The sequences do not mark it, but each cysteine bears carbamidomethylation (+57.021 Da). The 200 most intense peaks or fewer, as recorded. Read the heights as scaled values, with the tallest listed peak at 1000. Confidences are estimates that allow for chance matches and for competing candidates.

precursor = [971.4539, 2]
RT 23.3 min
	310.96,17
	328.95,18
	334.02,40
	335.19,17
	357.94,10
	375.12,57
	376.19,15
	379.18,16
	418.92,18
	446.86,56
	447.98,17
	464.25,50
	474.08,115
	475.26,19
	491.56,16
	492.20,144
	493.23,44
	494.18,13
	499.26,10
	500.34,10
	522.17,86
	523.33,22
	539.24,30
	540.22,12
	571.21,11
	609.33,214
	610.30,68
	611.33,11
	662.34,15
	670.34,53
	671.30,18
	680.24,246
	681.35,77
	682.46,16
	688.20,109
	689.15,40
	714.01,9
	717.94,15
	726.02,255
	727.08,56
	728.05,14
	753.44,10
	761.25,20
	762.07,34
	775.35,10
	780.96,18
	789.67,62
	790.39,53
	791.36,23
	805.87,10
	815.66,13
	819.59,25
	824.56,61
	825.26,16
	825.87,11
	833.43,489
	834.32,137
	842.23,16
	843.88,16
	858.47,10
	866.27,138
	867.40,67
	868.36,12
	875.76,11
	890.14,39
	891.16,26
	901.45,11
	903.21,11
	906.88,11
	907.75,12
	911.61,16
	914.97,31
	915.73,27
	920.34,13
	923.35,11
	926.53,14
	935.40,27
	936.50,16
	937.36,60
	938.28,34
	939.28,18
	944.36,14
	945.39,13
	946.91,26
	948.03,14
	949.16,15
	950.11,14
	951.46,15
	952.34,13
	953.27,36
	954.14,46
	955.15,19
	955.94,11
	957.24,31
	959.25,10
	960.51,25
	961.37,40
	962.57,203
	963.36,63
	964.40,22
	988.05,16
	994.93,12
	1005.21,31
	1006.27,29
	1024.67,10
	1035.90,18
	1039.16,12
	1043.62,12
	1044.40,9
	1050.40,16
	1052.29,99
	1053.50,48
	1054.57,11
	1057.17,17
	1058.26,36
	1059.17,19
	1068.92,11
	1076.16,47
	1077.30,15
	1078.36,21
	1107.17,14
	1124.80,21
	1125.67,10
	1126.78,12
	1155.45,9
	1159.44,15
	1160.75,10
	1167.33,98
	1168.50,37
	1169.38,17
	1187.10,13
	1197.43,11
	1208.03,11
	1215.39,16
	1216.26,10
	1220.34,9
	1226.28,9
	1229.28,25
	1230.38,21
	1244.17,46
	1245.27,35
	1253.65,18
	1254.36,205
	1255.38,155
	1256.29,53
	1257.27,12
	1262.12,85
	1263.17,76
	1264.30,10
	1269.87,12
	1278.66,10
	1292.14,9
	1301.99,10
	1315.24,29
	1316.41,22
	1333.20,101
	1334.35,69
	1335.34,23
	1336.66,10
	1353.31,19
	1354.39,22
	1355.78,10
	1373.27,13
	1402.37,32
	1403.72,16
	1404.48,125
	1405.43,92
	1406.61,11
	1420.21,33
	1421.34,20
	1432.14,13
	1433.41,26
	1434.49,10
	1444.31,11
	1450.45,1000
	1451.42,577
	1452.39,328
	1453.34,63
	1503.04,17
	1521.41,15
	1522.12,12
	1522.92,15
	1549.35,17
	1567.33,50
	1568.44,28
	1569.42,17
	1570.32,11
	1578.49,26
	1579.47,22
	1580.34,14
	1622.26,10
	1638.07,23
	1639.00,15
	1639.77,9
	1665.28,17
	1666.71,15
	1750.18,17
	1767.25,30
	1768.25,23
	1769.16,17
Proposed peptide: LYSGAPVSDDAWASFAER
Confidence: 0.99
Molecular formula: C87H124N22O29 | Calculated mass: 1940.8905 Da | Protein: Glucose-6-phosphate 1-dehydrogenase (zwf, A0A2N4TRZ2) | Order not shown by the fragments: L1-Y2, P6-V7, A16-R18
Assigned peaks:
mz,ion
1450.45,y13
1451.42,y13 13C
833.43,y16++
726.02,y13++
680.24,y6
609.33,y5
1254.36,y11
962.57,precursor-H2O++
1255.38,y11 13C
492.20,b5
866.27,y7
474.08,b5-H2O
688.20,b7
1333.20,b13
1052.29,y9
1167.33,y10
522.17,y4
1262.12,b12
681.35,y6 13C
1263.17,b12 13C
1334.35,b13 13C
610.30,y5 13C
867.40,y7 13C
789.67,y15++
937.36,y8
375.12,y3
670.34,b7-H2O
493.23,b5 13C
689.15,b7 13C
890.14,b9
1168.50,y10 13C
1058.26,b11-H2O
938.28,y8 13C
1402.37,b14-H2O
1005.21,b10
1578.49,y15
1433.41,y13-NH3
891.16,b9 13C
523.33,y4 13C
1579.47,y15 13C
761.25,y14++
1059.17,b11-H2O 13C
475.26,b5-H2O 13C
671.30,b7-H2O 13C
376.19,y3 13C
1434.49,y13-NH3 13C

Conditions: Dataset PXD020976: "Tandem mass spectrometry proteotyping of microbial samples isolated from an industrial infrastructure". Microbial isolates from water of two industrial radionuclide storage pools were cultured and identified by tandem mass spectrometry proteotyping (phylopeptidomics). Each isolate proteome was analysed to determine its taxonomy, with no experimental comparison between conditions. Proteolysis was carried out with trypsin. Instrument = LTQ Orbitrap. Expect fragment mass errors of up to 0.5 m/z.